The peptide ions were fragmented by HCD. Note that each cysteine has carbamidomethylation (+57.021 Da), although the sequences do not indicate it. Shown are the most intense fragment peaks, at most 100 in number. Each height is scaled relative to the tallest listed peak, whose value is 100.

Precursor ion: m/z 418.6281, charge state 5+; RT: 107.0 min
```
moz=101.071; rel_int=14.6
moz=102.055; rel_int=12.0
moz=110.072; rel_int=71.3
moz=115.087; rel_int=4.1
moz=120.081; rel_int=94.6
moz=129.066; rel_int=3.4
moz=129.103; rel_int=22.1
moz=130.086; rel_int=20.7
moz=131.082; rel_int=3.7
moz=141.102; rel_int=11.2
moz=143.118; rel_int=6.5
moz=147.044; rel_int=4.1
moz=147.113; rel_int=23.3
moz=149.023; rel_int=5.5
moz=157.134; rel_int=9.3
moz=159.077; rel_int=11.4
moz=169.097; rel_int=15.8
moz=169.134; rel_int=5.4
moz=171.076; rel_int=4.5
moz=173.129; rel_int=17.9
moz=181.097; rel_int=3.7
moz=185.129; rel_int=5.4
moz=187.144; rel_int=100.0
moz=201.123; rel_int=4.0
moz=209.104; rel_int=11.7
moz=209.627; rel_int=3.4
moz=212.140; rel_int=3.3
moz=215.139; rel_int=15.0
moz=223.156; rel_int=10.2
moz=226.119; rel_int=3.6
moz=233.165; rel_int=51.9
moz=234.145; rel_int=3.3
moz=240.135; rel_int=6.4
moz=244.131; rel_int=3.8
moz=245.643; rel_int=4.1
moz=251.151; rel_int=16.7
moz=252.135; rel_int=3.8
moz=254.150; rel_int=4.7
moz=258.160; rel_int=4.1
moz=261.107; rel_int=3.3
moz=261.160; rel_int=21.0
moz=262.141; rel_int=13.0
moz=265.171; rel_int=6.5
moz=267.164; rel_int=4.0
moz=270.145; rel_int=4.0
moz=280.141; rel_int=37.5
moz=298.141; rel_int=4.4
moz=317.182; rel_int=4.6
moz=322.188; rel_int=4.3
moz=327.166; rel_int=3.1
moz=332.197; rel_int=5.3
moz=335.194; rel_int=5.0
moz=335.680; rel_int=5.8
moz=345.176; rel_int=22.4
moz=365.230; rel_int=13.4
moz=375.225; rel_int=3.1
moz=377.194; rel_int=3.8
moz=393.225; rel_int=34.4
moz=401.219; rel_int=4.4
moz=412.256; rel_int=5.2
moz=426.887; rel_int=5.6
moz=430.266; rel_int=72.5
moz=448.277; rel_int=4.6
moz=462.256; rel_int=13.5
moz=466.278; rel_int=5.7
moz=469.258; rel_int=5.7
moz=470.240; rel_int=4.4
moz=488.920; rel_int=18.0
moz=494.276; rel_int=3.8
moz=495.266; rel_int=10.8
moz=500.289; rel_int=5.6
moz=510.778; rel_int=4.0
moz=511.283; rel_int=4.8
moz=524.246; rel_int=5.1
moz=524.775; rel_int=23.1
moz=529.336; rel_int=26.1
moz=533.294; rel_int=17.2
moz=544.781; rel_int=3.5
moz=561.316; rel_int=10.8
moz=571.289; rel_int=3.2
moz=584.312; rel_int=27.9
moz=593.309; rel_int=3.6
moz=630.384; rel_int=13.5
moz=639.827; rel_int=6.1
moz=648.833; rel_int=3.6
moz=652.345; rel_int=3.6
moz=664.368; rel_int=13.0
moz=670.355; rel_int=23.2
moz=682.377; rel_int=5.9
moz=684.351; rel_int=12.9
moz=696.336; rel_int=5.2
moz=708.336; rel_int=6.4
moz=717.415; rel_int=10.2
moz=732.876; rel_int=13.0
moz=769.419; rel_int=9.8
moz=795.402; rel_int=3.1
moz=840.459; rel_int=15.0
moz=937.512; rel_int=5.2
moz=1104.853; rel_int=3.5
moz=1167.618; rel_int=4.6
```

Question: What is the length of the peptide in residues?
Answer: 20 residues.

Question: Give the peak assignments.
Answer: 147.113 = y(1) +K, 262.141 = y(2) +D, 375.225 = y(3) +L, 462.256 = y(4) +S, 533.294 = y(5) +A, 670.355 = y(6) +H, 335.680 = y(6)^2+, 769.419 = y(7) +V, 840.459 = y(8) +A, 937.512 = y(9) +P, 469.258 = y(9)^2+, 215.139 = b(2) +TL, 494.276 = b(5) +AAH, 129.103 = y(1)-H2O, 130.086 = y(1)-NH3, 244.131 = y(2)-H2O, 652.345 = y(6)-H2O, 327.166 = y(6)-NH3^2+, 510.778 = y(10)-H2O^2+, 1167.618 = y(11)-H2O, 584.312 = y(11)-H2O^2+, 648.833 = y(12)-H2O^2+, 684.351 = y(13)-H2O^2+, 732.876 = y(14)-H2O^2+, 187.144 = a(2), 466.278 = a(5), 131.082 = internal AS-CO, 141.102 = internal PA-CO, 157.134 = internal LA-CO, 159.077 = internal AS, 169.097 = internal PA, 173.129 = internal SL-CO, 185.129 = internal LA, 201.123 = internal SL, 209.104 = internal AH, 223.156 = internal HL-CO, 251.151 = internal HL, 252.135 = internal TPA-H2O, 270.145 = internal TPA, 280.141 = internal AAH, 298.141 = internal PAE, 322.188 = internal AHL, 393.225 = internal LAAH, 102.055 = E immonium, 110.072 = H immonium, 120.081 = F immonium, 511.283 = y(10)-H2O^2+ iso1

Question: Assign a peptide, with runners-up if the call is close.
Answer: TLAAHLPAEFTPAVHASLDK
Posterior probability: 99%

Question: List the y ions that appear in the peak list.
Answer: y1, y2, y3, y4, y5, y6, y7, y8 and y9.

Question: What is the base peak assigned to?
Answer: That's a(2) at m/z 187.144, in other words the first 2 residues (TL), charge 1+, minus CO.